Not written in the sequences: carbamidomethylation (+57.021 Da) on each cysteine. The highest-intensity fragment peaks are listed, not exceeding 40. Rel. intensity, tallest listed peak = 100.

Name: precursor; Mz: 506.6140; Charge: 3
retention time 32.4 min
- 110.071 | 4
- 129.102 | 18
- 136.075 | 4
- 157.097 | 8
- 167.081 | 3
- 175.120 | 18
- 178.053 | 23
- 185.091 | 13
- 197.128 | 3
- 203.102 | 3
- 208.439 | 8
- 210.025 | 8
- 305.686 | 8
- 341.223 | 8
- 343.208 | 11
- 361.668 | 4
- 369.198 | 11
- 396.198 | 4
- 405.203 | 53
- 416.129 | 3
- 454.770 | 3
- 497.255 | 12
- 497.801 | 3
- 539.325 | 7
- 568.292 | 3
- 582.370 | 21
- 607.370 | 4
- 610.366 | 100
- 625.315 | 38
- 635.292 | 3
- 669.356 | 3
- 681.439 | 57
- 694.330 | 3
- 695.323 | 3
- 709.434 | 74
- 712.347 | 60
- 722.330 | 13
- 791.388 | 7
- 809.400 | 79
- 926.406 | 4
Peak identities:
* 110.071 = immonium H
* 157.097 = int. PS-CO
* 167.081 = int. PS-H2O
* 175.120 = y1
* 185.091 = int. PS
* 197.128 = int. PV
* 305.686 = b6^2
* 343.208 = b3
* 369.198 = y3
* 396.198 = y8-H2O^2
* 405.203 = y8^2
* 497.255 = y4
* 539.325 = b5
* 568.292 = y5
* 582.370 = a6
* 610.366 = b6
* 625.315 = y6
* 681.439 = a7
* 694.330 = y7-H2O
* 695.323 = y7-NH3
* 709.434 = b7
* 712.347 = y7
* 791.388 = y8-H2O
* 809.400 = y8
Best hit: VSRPVAVPSGAQGHR
How sure: secure, 99%
Modified residues: none | Formula: C64H108N24O19 | Theoretical neutral mass: 1516.8223 Da | Precursor error: -1.4 ppm | Bond coverage: 10 of 14 | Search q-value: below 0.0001 | Order taken from the database: V1-R3, P4-V5, G13-H14

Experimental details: Sample: Amycolatopsis mediterranei S699. Conditions of this sample: material: cells. The protease used was trypsin. Note that the instrument was Q Exactive.